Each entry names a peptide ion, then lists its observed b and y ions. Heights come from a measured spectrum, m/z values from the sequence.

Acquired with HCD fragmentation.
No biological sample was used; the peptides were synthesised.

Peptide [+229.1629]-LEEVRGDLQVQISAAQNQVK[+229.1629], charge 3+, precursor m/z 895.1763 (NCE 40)
(376.276 1000) [y1]
(748.917 590) [b11 2+]
(635.354 420) [b9 2+]
(343.254 320) [b1]
(475.344 320) [y2]
(514.782 260) [b7 2+]
(717.446 250) [y4]
(1074.610 210) [y8]
(684.888 200) [b10 2+]
(848.975 190) [b13 2+]
(700.408 170) [b4]
(805.459 160) [b12 2+]
(603.403 150) [y3]
(845.504 150) [y5]
(1028.557 150) [b7]
(601.339 130) [b3]
(828.486 130) [y13 2+]
(1141.641 110) [b8]
(472.297 100) [b2]
(1269.700 100) [b9]
(987.578 90) [y7]
(1368.768 90) [b10]
(916.541 80) [y6]
(1496.827 80) [b11]

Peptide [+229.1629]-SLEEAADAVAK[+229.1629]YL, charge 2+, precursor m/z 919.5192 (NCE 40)
(945.473 1000) [b7]
(688.371 750) [b4]
(317.202 680) [b1]
(559.329 580) [b3]
(1016.510 580) [b8]
(759.409 460) [b5]
(430.286 410) [b2]
(652.423 400) [y3]
(1115.578 330) [b9]
(723.460 290) [y4]
(772.440 220) [b11 2+]
(893.566 160) [y6]
(1186.615 160) [b10]
(830.446 140) [b6]
(1079.630 130) [y8]

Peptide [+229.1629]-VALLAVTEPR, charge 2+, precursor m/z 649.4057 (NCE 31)
(272.172 1000) [y2]
(1026.640 370) [b8]
(969.573 260) [y9]
(329.239 200) [b1]
(697.481 200) [b5]
(796.549 180) [b6]
(513.360 160) [b3]
(626.444 160) [b4]
(400.276 110) [b2]
(672.367 110) [y6]
(785.452 110) [y7]
(897.597 110) [b7]
(898.536 80) [y8]
(175.119 40) [y1]
(601.330 40) [y5]
(502.262 20) [y4]

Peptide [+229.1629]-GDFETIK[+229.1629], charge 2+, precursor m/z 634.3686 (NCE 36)
(402.219 1000) [b2]
(376.276 840) [y1]
(779.377 580) [b5]
(678.330 570) [b4]
(866.518 550) [y5]
(590.407 480) [y3]
(892.461 410) [b6]
(489.360 330) [y2]
(719.450 200) [y4]
(549.287 190) [b3]
(287.192 170) [b1]
(981.545 130) [y6]

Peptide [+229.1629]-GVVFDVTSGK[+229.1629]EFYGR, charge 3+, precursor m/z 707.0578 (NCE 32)
(686.875 1000) [y10 2+]
(747.424 667) [b5]
(789.451 183) [b11 2+]
(973.027 140) [b14 2+]
(175.119 118) [y1]
(867.457 118) [y13 2+]
(386.260 108) [b2]
(485.328 108) [b3]
(542.272 97) [y4]
(817.922 86) [y12 2+]
(846.492 75) [b6]
(862.985 75) [b12 2+]
(586.817 65) [y8 2+]
(632.397 65) [b4]
(637.341 54) [y9 2+]
(724.929 54) [b10 2+]
(944.516 54) [b13 2+]
(543.301 43) [y7 2+]
(916.991 43) [y14 2+]
(1172.626 43) [y8]
(287.192 32) [b1]
(395.204 32) [y3]
(1085.594 32) [y7]
(232.140 21) [y2]
(947.540 21) [b7]
(1273.674 21) [y9]
(1372.742 21) [y10]
(514.790 11) [y6 2+]

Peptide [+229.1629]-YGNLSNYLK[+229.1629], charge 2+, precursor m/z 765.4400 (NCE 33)
(376.276 1000) [y1]
(393.234 540) [b1]
(853.498 540) [y5]
(489.360 420) [y2]
(564.298 420) [b3]
(1137.646 420) [y8]
(878.457 390) [b6]
(1041.520 370) [b7]
(1154.604 370) [b8]
(677.382 350) [b4]
(764.414 280) [b5]
(652.423 270) [y3]
(966.582 210) [y6]
(450.255 190) [b2]
(1080.625 110) [y7]

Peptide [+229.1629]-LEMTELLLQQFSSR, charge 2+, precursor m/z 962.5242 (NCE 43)
(472.297 1000) [b2]
(833.428 960) [b5]
(343.254 760) [b1]
(946.512 650) [b6]
(175.119 560) [y1]
(603.337 320) [b3]
(1059.596 300) [b7]
(704.385 260) [b4]
(349.183 180) [y3]
(496.251 170) [y4]
(262.151 160) [y2]
(624.310 150) [y5]
(1091.621 140) [y9]
(865.453 130) [y7]
(978.537 120) [y8]
(752.369 110) [y6]
(1321.711 70) [y11]
(1452.752 60) [y12]
(1172.680 50) [b8]
(1220.663 50) [y10]
(1581.794 50) [y13]
(791.401 20) [y13 2+]

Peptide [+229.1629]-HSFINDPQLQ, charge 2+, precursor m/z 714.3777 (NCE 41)
(943.484 1000) [b6]
(601.330 980) [b3]
(454.261 640) [b2]
(147.076 520) [y1]
(367.229 470) [b1]
(828.457 440) [b5]
(714.414 430) [b4]
(260.160 180) [y2]
(472.245 180) [b6 2+]
(414.732 90) [b5 2+]

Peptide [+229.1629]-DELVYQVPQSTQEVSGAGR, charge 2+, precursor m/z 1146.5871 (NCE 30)
(1216.592 1000) [y12]
(686.392 880) [b4]
(1076.583 730) [b7]
(587.324 660) [b3]
(977.514 660) [b6]
(474.240 450) [b2]
(849.456 380) [b5]
(345.197 270) [b1]
(1606.782 190) [y15]
(1315.660 170) [y13]
(447.231 160) [y5]
(546.299 160) [y6]
(1443.719 120) [y14]
(360.199 80) [y4]
(991.480 70) [y10]
(175.119 60) [y1]
(232.140 50) [y2]
(675.342 50) [y7]
(904.448 50) [y9]
(1705.850 50) [y16]
(803.401 40) [y8]
(1119.539 30) [y11]
(303.178 20) [y3]
(608.799 20) [y12 2+]
(1301.694 20) [b9]
(1818.934 20) [y17]
(1746.875 10) [b13]